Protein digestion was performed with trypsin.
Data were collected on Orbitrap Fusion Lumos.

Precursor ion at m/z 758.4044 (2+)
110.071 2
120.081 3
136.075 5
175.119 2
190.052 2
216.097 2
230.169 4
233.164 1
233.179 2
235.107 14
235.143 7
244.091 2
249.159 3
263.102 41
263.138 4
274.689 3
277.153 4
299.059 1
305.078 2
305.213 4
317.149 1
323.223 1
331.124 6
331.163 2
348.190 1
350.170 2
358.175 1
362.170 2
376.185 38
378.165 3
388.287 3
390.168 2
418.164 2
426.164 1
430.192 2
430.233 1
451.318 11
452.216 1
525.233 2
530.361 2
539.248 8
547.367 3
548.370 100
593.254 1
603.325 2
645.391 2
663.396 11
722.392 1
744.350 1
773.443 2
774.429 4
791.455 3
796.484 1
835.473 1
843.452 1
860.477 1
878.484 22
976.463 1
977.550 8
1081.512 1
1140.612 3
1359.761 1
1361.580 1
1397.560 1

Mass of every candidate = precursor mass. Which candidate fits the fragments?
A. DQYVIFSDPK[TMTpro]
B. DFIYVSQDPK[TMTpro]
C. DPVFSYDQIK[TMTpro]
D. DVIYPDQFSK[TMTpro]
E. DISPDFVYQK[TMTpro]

It is B, DFIYVSQDPK[TMTpro]. Matched b and y ions by option: 4 for A, 10 for B, 1 for C, 1 for D and 1 for E.

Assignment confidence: 99%
Annotated peaks: y2 (548.370); b2 (263.102); b3 (376.185); y5 (878.484); a2 (235.107); y1 (451.318); y3 (663.396); b4 (539.248); y6 (977.550); internal-YV-28 (235.143); internal-SQD (331.124); immonium Y (136.075); y4-17 (774.429); internal-IY (277.153); internal-YV (263.138); whole tag (305.213); internal-IY-28 (249.159); y7 (1140.612); immonium F (120.081); y4 (791.455); y3-18 (645.391); internal-SQ (216.097); internal-YVS (350.170); y4-18 (773.443); internal-QD (244.091); internal-VSQD (430.192); y2-18 (530.361); a3 (348.190); y5-18 (860.477); b3-18 (358.175)